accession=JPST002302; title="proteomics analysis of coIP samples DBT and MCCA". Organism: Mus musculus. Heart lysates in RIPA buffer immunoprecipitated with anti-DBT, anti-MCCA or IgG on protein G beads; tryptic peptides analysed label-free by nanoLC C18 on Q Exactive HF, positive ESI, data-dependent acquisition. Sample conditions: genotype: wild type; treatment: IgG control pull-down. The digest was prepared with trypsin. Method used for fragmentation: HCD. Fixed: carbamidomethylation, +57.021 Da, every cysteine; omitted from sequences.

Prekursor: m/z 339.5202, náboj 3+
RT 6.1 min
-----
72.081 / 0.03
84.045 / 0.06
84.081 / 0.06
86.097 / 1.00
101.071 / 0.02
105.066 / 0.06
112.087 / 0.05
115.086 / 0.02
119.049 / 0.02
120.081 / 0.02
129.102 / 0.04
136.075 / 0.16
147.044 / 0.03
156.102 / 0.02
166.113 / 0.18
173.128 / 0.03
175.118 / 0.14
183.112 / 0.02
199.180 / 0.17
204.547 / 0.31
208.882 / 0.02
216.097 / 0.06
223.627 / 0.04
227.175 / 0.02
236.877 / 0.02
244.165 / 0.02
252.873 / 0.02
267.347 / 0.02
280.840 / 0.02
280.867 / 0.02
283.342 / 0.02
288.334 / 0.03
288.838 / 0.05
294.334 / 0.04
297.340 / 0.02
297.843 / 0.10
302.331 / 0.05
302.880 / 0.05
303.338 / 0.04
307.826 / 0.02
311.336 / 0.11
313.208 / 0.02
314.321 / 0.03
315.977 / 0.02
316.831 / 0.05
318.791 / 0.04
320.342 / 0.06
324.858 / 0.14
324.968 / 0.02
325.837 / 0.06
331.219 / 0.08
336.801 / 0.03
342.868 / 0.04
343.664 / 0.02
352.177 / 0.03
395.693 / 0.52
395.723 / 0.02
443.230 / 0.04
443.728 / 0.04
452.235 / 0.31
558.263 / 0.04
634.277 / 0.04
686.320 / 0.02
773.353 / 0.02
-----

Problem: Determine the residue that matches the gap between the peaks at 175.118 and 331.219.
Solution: Observed 156.101, residue mass 156.101, matched to arginine (R).

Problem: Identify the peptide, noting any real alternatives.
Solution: LLSQEN(deam)RR
Certainty: 0.99

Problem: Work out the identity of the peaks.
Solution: 86.097 immonium L/I, 395.693 y6(2+), 452.235 y7(2+), 166.113 y2(2+), 199.180 a2, 175.118 y1, 331.219 y2, 216.097 internal SQ, 84.045 immonium E-H2O, 112.087 immonium R-NH3, 558.263 y4-NH3, 223.627 y3(2+), 443.728 y7-H2O(2+) iso1, 443.230 y7-H2O(2+), 352.177 y5(2+), 773.353 y6-NH3, 227.175 b2, 101.071 immonium Q, 686.320 y5-NH3, 313.208 y2-H2O, 343.664 y5-NH3(2+)

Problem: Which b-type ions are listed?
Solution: b2.